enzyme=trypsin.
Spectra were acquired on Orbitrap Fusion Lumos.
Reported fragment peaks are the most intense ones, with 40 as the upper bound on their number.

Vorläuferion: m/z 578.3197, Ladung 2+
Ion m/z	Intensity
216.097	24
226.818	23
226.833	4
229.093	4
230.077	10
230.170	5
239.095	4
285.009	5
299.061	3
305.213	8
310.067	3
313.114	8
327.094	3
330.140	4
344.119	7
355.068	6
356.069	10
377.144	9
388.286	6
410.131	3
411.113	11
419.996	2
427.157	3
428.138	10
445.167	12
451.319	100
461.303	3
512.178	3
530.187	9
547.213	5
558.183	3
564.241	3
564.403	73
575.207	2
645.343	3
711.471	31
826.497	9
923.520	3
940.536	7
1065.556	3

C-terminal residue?
Lysine, i.e. K.

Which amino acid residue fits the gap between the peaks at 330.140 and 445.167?
Observed 115.027, residue mass 115.027, matched to aspartate (D).

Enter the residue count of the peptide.
Residues: 7.

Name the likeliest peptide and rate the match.
- TNNDFLK(+304.21) (prob. 99%)

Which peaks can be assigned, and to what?
y1 at 451.319, y2 at 564.403, y3 at 711.471, b2 at 216.097, b4 at 445.167, b4-NH3 at 428.138, internal ND at 230.077, y4 at 826.497, internal NDF at 377.144, b3-NH3 at 313.114, intact tag at 305.213, y5 at 940.536, internal NND at 344.119, b3 at 330.140, internal NN at 229.093, b4-H2O at 427.157, y5-NH3 at 923.520, b5-NH3 at 575.207

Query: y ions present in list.
y1, y2, y3, y4 and y5.

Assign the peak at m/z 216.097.
m/z 216.097 is identified as b2, representing the first 2 residues (TN), charge 1+.

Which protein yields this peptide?
Transcription termination factor Rho (rho, Q6MRL2), residues 569 to 575.